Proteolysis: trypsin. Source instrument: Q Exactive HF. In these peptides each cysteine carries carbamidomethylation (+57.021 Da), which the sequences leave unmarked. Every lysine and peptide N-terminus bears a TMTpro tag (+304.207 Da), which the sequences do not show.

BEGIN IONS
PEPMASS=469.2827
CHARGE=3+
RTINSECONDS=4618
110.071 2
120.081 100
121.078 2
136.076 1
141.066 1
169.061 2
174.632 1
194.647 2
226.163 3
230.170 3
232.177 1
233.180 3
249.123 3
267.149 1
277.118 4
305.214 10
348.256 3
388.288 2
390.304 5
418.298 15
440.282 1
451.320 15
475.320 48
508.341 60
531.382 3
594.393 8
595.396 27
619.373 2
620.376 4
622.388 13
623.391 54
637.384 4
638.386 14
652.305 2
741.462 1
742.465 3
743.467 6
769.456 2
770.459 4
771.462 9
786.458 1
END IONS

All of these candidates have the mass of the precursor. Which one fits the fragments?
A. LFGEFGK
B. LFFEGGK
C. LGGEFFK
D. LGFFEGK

LGFFEGK, candidate D.

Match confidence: high, 99%
Assigned peaks: {"451.32": "y1", "226.16": "y1++", "508.34": "y2", "637.38": "y3", "418.30": "b1", "475.32": "b2", "622.39": "b3", "769.46": "b4", "619.37": "y3-H2O", "390.30": "a1", "594.39": "a3", "741.46": "a4", "249.12": "internal FE-CO", "277.12": "internal FE", "120.08": "F immonium", "305.21": "tag ion"}